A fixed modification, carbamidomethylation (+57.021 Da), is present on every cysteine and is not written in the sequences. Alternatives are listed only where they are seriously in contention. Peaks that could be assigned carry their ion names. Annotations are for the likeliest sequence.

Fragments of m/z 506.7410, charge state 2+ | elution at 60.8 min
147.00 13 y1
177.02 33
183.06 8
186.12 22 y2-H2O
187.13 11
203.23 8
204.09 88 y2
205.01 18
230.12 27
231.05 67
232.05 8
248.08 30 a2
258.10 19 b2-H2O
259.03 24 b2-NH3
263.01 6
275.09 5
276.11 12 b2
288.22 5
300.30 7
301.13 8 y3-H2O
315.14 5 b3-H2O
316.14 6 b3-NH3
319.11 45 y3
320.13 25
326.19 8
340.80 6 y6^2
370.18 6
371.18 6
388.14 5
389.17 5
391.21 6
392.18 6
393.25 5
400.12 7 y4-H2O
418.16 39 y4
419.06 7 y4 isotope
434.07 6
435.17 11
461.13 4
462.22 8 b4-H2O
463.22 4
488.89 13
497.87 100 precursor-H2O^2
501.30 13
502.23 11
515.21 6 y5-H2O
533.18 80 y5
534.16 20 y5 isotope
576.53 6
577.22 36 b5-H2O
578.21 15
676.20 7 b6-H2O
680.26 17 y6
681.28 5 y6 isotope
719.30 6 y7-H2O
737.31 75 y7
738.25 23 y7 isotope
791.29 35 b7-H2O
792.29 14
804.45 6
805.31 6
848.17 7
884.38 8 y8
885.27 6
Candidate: QFGFDVDGK
Estimated confidence: 99%
Close rivals: n/a
Mods: none; Elemental formula: C46H65N11O15; Share of listed intensity explained: 66%; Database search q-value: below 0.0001; Source protein: Metallo-beta-lactamase domain protein (HMPREF0389_01463, D6GTM5); Residues whose order the peaks leave open: none

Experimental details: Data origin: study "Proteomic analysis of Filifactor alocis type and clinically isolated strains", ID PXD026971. This sample is of Filifactor alocis origin. Experimental condition: material: cells; medium: fastidious anaerobe agar; time: 3 days; extract: tryptic digest (PreOmics iST). The proteins were cleaved with trypsin. Precursors were fragmented using HCD; instrument: Orbitrap Fusion. Fragment m/z values are accurate only to about 0.5.